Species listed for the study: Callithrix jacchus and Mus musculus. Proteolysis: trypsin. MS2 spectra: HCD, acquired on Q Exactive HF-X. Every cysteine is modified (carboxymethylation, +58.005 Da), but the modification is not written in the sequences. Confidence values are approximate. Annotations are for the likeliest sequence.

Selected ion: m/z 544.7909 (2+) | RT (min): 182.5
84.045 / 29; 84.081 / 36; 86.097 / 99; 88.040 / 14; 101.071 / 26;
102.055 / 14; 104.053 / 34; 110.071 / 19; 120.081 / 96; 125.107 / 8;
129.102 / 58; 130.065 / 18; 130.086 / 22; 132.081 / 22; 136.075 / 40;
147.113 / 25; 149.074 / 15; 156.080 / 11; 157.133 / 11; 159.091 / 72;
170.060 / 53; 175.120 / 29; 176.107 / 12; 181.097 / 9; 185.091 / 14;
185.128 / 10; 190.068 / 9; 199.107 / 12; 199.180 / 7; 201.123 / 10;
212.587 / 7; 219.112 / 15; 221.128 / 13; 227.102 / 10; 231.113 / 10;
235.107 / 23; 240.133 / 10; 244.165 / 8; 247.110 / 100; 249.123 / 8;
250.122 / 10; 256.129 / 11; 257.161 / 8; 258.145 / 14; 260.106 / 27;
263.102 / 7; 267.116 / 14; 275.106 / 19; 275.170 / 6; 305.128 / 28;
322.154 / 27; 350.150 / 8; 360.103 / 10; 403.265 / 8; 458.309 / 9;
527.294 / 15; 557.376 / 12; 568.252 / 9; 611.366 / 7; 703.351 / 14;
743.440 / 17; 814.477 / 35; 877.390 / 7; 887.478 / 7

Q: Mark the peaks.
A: 84.05 [immonium E-H2O], 86.10 [immonium L/I], 102.06 [immonium E], 175.12 [y1+], 247.11 [a2+], 257.16 [y2-NH3+], 275.11 [b2+], 458.31 [y4+], 557.38 [y5+], 743.44 [y7+], 814.48 [y8+]

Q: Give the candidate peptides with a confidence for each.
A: CIAGEVAIVR
Match confidence: confident, 99%

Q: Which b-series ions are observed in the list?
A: b2.

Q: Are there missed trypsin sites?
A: There are none.

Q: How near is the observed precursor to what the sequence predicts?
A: theoretical_mz=544.7921; error=-2.1 ppm.

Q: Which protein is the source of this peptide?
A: DmX-like protein 2 (Dmxl2, Q8BPN8, Mus musculus), residues 1373 to 1382 (shared; other genes: 1).